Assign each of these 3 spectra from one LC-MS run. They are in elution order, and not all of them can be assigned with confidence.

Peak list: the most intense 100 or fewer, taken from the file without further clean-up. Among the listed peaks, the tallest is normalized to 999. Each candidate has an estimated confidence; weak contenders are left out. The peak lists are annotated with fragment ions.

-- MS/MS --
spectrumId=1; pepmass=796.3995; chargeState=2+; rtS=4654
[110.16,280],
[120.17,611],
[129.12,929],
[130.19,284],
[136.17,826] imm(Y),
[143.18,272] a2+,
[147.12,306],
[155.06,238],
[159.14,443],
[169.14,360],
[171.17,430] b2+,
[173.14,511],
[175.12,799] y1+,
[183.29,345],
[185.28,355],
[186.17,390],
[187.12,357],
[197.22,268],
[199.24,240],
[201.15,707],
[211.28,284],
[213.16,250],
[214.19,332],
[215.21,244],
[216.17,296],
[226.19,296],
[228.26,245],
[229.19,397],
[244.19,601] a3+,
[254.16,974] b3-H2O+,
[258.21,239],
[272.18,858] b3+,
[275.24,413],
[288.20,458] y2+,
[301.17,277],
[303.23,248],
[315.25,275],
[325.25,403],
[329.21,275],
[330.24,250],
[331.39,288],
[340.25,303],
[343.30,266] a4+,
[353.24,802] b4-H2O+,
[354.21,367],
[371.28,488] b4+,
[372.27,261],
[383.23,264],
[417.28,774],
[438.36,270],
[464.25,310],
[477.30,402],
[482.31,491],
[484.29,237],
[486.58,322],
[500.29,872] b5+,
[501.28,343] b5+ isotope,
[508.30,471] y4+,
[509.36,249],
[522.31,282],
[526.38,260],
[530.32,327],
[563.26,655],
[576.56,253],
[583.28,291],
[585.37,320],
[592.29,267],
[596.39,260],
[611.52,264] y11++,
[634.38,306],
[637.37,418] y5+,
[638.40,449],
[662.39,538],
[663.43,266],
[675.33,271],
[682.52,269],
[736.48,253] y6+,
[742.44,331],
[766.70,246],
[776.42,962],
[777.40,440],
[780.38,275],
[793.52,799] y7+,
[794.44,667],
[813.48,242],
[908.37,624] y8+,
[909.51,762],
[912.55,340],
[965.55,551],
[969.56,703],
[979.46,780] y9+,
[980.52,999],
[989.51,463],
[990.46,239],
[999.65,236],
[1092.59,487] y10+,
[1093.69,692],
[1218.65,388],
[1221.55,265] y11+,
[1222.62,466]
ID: [Acetyl]-GATVELADGVEGYLR
Certainty: 0.85
Runners-up: -
Precursor error: -2.8 ppm
Stretches of unproven order: G1-A2, G12-Y13

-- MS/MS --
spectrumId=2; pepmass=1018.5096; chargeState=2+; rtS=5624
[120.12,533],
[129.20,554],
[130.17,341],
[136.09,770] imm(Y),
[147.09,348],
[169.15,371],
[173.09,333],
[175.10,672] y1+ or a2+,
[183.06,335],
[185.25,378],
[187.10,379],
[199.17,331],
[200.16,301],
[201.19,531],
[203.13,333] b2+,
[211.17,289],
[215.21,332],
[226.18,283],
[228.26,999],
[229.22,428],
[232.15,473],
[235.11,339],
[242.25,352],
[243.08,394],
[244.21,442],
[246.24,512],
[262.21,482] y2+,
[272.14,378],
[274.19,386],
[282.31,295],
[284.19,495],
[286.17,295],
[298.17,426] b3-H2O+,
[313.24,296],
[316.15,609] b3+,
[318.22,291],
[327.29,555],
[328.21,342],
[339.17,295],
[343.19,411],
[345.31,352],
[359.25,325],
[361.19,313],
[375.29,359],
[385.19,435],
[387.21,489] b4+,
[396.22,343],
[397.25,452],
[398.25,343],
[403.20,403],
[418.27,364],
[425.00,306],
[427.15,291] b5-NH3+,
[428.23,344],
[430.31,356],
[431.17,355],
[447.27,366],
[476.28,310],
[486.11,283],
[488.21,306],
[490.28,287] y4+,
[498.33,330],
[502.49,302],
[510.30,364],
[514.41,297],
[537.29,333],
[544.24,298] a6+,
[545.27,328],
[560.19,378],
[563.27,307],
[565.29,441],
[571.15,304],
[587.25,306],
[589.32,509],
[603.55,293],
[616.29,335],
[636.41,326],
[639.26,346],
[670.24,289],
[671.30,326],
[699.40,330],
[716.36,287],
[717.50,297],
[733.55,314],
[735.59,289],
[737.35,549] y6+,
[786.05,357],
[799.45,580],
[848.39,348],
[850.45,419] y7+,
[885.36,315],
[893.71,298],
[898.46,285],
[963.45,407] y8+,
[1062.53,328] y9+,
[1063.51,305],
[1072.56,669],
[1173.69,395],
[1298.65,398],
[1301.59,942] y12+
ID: N[Deamidated]SIAGQYPAAVILSC[Carbamidomethyl]IDSR
Certainty: 0.95
Runners-up: -
Precursor error: +0.1 ppm
Stretches of unproven order: N1-S2, G5-Y7, P8-A10, S14-C15, I16-D17, S18-R19

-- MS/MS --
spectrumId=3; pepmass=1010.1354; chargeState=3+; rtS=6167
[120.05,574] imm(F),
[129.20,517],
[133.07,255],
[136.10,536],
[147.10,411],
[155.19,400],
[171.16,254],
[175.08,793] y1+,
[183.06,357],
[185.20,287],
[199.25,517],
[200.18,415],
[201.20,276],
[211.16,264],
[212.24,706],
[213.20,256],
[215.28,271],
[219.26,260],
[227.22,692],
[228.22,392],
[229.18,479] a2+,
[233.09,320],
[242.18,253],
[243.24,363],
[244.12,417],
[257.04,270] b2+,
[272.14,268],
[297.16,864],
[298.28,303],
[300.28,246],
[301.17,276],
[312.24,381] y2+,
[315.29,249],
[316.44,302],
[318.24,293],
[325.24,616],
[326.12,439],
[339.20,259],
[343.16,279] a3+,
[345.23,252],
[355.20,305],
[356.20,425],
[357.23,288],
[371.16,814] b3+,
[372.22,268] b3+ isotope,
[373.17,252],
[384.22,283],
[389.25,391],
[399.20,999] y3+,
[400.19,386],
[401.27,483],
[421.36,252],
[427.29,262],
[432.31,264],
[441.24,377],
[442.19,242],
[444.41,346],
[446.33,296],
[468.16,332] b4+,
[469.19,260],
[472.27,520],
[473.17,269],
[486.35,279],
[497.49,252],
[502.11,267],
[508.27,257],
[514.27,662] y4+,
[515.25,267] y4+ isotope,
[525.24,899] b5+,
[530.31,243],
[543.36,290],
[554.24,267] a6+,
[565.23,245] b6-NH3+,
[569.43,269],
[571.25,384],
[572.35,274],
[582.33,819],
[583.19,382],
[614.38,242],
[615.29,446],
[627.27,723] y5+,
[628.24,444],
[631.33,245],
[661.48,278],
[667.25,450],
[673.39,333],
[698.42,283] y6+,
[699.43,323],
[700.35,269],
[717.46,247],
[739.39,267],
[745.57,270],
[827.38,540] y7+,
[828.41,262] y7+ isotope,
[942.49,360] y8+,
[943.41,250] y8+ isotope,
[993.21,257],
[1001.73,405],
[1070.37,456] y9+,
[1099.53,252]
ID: C[Pyro-carbamidomethyl]LNPGGIFVAQNGVC[Carbamidomethyl]FLQQDEALDSHR
Certainty: 0.35
Runners-up: C[Pyro-carbamidomethyl]LNPGGIFVAQNGVC[Carbamidomethyl]FLQQDEAIDSHR (0.35)

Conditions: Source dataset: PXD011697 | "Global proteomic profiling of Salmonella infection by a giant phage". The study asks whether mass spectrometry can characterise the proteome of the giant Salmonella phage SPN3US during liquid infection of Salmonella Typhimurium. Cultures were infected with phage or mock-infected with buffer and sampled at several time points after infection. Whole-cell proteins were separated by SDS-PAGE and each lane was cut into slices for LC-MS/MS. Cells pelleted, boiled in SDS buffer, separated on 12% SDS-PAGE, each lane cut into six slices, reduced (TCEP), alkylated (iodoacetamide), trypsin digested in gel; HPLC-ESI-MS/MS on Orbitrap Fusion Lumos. Sample details: organism: Salmonella enterica serovar Typhimurium; material: cells; medium: M9CA medium with glucose. Protease: trypsin. Acquired on Orbitrap Fusion Lumos. Low-resolution MS/MS; allow 0.5 m/z on fragment masses.